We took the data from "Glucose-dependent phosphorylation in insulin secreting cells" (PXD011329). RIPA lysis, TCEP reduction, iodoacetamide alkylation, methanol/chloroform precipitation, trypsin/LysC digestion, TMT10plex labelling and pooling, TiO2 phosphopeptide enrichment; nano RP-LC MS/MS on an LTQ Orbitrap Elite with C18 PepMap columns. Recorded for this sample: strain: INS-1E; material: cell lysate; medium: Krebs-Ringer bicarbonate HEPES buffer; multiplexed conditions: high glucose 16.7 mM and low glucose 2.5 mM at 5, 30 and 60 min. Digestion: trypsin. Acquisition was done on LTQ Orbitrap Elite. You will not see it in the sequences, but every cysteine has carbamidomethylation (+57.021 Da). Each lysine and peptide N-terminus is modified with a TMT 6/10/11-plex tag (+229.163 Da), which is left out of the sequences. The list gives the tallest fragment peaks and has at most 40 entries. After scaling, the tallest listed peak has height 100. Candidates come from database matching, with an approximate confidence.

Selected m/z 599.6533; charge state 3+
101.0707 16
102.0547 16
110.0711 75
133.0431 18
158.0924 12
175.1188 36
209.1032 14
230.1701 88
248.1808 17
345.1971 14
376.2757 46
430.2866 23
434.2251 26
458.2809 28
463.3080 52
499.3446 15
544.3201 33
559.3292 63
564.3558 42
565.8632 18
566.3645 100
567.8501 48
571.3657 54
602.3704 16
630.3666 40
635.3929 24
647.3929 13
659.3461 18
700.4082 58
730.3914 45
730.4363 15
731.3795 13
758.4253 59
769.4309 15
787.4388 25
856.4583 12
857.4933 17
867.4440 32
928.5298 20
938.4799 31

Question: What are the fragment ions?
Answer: 376.28 is y1 +K; 463.31 is y2 +S; 564.36 is y3 +T; 635.39 is y4 +A; 345.20 is b1 +D; 458.28 is b2 +I; 571.37 is b3 +L; 700.41 is b4 +E; 787.44 is b5 +S; 769.43 is b5-18; 430.29 is a2; 102.05 is immonium E; 133.04 is immonium C(cam); 230.17 is whole tag

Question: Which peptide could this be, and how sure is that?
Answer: DILESCTNATSK, probability 99%

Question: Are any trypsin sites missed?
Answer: There are none.